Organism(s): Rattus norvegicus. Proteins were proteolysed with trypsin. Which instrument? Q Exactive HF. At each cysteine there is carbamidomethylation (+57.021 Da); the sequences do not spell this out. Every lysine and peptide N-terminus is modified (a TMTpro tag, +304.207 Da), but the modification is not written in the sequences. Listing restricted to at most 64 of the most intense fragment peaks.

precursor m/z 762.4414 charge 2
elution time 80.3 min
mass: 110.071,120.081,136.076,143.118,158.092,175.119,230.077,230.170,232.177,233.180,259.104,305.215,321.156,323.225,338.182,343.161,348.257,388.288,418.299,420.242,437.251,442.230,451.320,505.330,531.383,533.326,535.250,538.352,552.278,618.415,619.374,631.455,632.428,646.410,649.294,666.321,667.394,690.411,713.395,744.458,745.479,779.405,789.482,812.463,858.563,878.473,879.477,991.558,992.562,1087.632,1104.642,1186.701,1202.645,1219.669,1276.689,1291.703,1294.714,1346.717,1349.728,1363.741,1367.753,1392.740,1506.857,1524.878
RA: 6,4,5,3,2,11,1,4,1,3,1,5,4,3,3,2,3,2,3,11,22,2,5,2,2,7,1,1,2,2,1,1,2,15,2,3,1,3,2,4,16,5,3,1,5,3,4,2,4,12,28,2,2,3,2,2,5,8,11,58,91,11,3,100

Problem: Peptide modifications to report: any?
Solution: Nope.

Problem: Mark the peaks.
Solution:
y1 +R	175.119
y2 +Y	338.182
y3 +V	437.251
y4 +D	552.278
y5 +N	666.321
y6 +L	779.405
y7 +V	878.473
y8 +I	991.558
y9 +L	1104.642
b1 +D	420.242
b2 +L	533.326
b3 +I	646.410
b4 +V	745.479
b5 +L	858.563
b7 +ND	1087.632
b8 +V	1186.701
y1-NH3	158.092
y2-NH3	321.156
y4-NH3	535.250
y5-NH3	649.294
a2	505.330
a3	618.415
int. LND	343.161
int. VLND	442.230
immonium Y	136.076
whole tag	305.215

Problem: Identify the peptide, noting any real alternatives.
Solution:
1) DLIVLNDVYR - 99%